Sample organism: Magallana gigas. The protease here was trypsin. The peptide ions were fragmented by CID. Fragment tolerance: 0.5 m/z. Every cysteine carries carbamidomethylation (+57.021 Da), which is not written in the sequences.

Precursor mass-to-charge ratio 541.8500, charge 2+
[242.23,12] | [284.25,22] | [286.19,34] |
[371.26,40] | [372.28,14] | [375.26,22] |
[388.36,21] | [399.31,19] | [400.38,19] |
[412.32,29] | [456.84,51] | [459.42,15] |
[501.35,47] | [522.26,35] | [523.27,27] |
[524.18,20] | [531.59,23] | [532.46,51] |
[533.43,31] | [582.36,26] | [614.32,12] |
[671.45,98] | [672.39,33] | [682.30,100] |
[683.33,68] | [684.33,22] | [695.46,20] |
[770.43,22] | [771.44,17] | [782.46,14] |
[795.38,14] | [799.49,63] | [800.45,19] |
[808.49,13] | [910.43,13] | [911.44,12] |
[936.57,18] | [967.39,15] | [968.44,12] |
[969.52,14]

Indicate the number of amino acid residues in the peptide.
The peptide is 10 residues long.

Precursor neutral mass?
1081.685 Da. Working: subtract the proton mass 1.00728 from the m/z, then multiply by 2.

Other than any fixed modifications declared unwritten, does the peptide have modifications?
Modifications to report: none.

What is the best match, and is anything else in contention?
LGIQGILLQK (firm)

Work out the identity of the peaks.
284.25	b3
371.26	y3-NH3
372.28	y3-NH3 iso1
388.36	y3
400.38	y7 2+
412.32	b4
456.84	y8 2+
501.35	y4
582.36	b6
614.32	y5
671.45	y6
672.39	y6 iso1
695.46	b7
782.46	y7-NH3
799.49	y7
800.45	y7 iso1
808.49	b8
936.57	b9
969.52	y9

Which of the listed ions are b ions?
b3, b4, b6, b7, b8 and b9.

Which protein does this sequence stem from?
Alpha-galactosidase (A0A8W8JIN1), residues 400 to 409 (other genes whose proteins hold it: 5).

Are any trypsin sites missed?
No missed sites.

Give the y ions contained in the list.
y3, y4, y5, y6, y7, y8 and y9.